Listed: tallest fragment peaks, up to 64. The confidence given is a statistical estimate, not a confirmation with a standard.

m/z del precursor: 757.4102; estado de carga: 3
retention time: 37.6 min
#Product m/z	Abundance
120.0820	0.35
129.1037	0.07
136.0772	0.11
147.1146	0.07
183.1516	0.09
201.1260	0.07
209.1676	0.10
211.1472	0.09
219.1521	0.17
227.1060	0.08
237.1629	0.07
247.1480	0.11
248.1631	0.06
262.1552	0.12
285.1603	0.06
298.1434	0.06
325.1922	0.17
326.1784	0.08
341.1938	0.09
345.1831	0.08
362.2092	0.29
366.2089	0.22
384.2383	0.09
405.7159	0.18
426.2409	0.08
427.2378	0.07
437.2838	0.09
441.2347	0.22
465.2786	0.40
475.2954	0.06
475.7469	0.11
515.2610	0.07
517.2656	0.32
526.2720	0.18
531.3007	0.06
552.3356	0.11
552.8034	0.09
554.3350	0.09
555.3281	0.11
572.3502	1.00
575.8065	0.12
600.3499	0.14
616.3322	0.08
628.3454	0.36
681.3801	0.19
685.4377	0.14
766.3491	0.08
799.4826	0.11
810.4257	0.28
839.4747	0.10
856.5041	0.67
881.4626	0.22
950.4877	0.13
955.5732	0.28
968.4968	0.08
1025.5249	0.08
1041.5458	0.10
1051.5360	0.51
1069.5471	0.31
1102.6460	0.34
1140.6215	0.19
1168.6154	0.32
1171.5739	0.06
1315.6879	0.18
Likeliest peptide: IRNPAEEASTVFVGNLPINTK (confidence 99%)
Mods: none
Elemental formula: C100H164N28O32
Neutral mass: 2269.209 Da
Interpreted peaks: 572.35 -> y5; 856.50 -> y8; 1051.54 -> b10-H2O; 120.08 -> Imm-F; 1102.65 -> y10; 1168.62 -> b11; 1069.55 -> b10; 362.21 -> y3; 810.43 -> b7; 955.57 -> y9; 441.23 -> b8^2; 881.46 -> b8; 1140.62 -> a11; 681.38 -> b6; 405.72 -> b7^2; 1315.69 -> b12; 526.27 -> b10-H2O^2; 325.19 -> int NLP; 219.15 -> int VF-CO; 685.44 -> y6; 950.49 -> b9-H2O; 575.81 -> b11-H2O^2; 475.75 -> b9-H2O^2; 552.34 -> b5; 799.48 -> y7; 247.15 -> int VF; 555.33 -> y5-NH3; 839.47 -> y8-NH3; 1041.55 -> a10; 211.15 -> int LP; 341.19 -> b6^2; 183.15 -> int LP-CO; 384.24 -> b3; 554.34 -> y5-H2O; 968.50 -> b9; 426.24 -> int PINT; 345.18 -> y3-NH3; 201.13 -> int TV; 147.11 -> y1; 129.10 -> y1-H2O; 248.16 -> y2; 475.30 -> y4; 298.14 -> int PAE; 285.16 -> int GNL

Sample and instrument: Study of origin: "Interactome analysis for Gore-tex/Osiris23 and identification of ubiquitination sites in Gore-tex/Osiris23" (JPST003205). The specimen is from Drosophila melanogaster. Sample conditions: strain: Schneider 2 (S2) cells; material: cultured cells; medium: Sf-900II serum-free medium. Digestion protease: trypsin.